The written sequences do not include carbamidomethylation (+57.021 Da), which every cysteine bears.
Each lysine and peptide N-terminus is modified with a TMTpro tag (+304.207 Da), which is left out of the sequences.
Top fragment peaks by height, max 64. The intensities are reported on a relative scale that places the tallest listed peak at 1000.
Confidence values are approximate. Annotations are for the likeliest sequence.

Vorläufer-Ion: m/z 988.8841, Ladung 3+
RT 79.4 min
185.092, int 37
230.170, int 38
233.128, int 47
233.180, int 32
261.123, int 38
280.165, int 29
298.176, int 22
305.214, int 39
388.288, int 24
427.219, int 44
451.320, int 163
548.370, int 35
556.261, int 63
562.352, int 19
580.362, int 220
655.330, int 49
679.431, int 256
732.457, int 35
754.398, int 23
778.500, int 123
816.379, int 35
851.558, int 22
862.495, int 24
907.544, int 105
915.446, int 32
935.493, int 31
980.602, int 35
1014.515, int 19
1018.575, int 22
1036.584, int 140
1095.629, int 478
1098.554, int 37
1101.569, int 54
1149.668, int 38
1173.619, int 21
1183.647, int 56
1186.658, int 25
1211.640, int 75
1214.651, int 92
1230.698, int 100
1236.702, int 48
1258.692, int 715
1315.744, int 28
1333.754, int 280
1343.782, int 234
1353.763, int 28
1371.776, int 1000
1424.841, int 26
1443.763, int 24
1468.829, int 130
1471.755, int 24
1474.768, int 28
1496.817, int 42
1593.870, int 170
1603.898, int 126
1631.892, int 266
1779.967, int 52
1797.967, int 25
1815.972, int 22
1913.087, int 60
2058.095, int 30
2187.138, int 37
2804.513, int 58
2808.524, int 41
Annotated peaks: 451.320 = y1+ +K | 580.362 = y2+ +E | 679.431 = y3+ +V | 778.500 = y4+ +V | 907.544 = y5+ +E | 1036.584 = y6+ +E | 1149.668 = y7+ +I | 1236.702 = y8+ +S | 1333.754 = y9+ +P | 1496.817 = y10+ +Y | 1593.870 = y11+ +P | 851.558 = b2+ +NK | 980.602 = b3+ +E | 1095.629 = b4+ +D | 1258.692 = b5+ +Y | 1371.776 = b6+ +I | 1468.829 = b7+ +P | 1631.892 = b8+ +Y | 1815.972 = b10+ +PS | 2058.095 = b12+ +IE | 2187.138 = b13+ +E | 562.352 = y2-H2O+ | 1018.575 = y6-H2O+ | 1315.744 = y9-H2O+ | 1353.763 = b6-H2O+ | 1797.967 = b10-H2O+ | 1230.698 = a5+ | 1343.782 = a6+ | 1603.898 = a8+ | 185.092 = internal-PS | 233.128 = internal-PY-CO | 261.123 = internal-PY | 280.165 = internal-PSI-H2O | 298.176 = internal-PSI | 427.219 = internal-PSIE | 556.261 = internal-PSIEE | 655.330 = internal-PSIEEV | 305.214 = tag ion
Candidate: NKEDYIPYPSIEEVVEK
Assignment confidence: 99%
Other contenders: none found
PTMs: only the fixed ones | Error: -0.3 ppm | Share of listed intensity explained: 84% | Bonds covered: 15 of 16 | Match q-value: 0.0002 | Organism: Rattus norvegicus | Precursor neutral mass: 2963.630 Da | Order not fixed by the main ion series: N1-K2

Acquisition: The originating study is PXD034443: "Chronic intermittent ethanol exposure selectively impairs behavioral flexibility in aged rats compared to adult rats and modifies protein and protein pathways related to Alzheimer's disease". Sample species: Rattus norvegicus. Sample conditions: material: hippocampus; time: aged (70 weeks old at start); tmt mix: ethanol gavage and water gavage rats; fraction: 24. The peptides come from proteins digested with trypsin. Instrument = Q Exactive HF.